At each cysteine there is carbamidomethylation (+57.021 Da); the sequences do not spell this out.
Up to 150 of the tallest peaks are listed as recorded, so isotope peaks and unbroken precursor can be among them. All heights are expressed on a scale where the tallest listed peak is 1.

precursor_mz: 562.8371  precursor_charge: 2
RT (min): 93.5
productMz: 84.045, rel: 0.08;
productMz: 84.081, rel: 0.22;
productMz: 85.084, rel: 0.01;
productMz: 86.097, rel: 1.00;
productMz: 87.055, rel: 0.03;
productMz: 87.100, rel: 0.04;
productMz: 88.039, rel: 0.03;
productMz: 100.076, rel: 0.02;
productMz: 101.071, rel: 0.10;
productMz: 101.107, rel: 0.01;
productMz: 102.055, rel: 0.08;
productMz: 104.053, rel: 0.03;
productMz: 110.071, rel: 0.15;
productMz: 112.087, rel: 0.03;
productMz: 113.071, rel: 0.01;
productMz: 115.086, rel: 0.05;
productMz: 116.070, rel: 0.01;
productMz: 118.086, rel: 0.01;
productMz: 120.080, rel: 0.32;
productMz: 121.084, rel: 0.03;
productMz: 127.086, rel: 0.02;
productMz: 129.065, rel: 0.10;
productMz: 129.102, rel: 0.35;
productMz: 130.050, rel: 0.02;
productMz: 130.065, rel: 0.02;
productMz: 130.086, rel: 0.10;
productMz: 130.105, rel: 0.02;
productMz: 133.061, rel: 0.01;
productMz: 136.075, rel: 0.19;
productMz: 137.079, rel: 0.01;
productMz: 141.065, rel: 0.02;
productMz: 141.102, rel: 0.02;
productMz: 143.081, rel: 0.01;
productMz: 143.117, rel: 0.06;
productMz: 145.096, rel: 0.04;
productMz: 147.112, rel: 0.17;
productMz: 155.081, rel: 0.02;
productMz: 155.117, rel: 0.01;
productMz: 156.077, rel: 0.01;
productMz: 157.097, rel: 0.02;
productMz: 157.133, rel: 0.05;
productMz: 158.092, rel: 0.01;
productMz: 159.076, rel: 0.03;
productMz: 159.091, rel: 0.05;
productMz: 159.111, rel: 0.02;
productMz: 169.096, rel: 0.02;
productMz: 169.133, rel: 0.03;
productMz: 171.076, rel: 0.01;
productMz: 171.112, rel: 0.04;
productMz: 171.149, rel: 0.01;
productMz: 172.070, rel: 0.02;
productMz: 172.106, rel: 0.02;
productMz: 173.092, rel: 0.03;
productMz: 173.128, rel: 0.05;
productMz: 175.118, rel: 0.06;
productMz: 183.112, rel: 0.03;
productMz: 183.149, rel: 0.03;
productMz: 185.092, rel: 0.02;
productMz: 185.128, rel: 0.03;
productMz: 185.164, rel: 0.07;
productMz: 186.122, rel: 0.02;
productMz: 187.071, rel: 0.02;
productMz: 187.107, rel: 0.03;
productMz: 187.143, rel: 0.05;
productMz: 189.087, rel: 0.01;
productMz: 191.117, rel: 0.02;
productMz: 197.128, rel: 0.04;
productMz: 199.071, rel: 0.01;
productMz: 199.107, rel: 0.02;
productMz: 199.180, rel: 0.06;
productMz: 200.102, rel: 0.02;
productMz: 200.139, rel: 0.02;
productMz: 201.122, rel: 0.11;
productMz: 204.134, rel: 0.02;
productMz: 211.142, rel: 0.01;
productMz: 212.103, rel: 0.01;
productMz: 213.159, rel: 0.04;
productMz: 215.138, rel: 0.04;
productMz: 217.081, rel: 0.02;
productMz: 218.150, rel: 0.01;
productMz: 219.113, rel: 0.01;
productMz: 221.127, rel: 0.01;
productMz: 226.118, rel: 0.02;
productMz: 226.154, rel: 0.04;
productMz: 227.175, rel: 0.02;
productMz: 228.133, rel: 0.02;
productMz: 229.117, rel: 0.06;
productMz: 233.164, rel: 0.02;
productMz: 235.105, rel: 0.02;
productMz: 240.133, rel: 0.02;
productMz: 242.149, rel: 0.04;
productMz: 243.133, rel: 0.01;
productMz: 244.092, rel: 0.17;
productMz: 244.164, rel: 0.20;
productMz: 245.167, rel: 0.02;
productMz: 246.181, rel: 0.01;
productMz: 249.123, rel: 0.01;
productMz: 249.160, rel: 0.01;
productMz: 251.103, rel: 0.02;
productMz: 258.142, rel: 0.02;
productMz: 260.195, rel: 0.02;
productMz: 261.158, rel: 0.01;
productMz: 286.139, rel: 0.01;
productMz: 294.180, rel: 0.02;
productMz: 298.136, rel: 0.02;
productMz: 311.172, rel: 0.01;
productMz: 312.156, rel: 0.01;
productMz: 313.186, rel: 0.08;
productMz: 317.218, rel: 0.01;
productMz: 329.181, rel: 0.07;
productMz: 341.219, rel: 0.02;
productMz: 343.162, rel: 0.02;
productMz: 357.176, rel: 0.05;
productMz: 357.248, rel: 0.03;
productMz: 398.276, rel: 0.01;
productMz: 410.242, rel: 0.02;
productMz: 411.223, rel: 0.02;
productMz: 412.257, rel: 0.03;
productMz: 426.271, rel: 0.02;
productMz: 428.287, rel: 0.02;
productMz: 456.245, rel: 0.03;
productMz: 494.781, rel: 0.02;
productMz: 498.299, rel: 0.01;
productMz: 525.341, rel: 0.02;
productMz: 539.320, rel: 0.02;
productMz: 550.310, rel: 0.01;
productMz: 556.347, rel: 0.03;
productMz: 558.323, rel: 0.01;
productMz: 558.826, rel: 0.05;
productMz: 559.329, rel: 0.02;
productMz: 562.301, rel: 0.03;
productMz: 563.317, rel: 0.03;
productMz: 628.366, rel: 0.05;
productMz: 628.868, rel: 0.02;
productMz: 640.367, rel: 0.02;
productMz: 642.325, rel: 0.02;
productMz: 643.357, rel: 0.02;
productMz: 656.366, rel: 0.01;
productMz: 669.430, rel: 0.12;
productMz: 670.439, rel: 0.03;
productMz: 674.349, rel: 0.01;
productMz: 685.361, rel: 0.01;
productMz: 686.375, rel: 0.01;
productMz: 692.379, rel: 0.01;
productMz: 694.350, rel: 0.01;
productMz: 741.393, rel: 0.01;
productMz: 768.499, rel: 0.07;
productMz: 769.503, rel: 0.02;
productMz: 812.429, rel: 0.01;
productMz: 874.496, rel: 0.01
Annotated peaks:
* 86.10 = imm(L/I)
* 129.10 = y(1)-H2O
* 84.08 = imm(K-NH3)
* 244.16 = y(2)
* 147.11 = y(1)
* 244.09 = b(3)
* 669.43 = y(6)
* 130.09 = y(1)-NH3
* 129.07 = b(2)
* 101.07 = a(2)
* 84.05 = imm(Q-NH3)
* 313.19 = internal-LQA
* 768.50 = y(7)
* 329.18 = a(4)
* 357.18 = b(4)
* 87.10 = imm(L/I) iso1
* 226.15 = y(2)-H2O
* 412.26 = internal-VLQA
* 88.04 = imm(D)
* 670.44 = y(6) iso1
* 357.25 = y(3)
* 556.35 = y(5)
* 456.25 = b(5)
* 426.27 = internal-LQAL
* 769.50 = y(7) iso1
* 341.22 = internal-VLQ
* 428.29 = y(4)
* 245.17 = y(2) iso1
* 410.24 = internal-QALP
* 539.32 = y(5)-NH3
* 101.11 = imm(K)
* 85.08 = imm(K-NH3) iso1
Assignment: GADLVLQALPK [99%]
Modified residues: none
Explained intensity: 49%
Residues the ladder does not order: G1-A2

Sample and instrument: The protease used was trypsin. Acquired on Q Exactive Plus with HCD.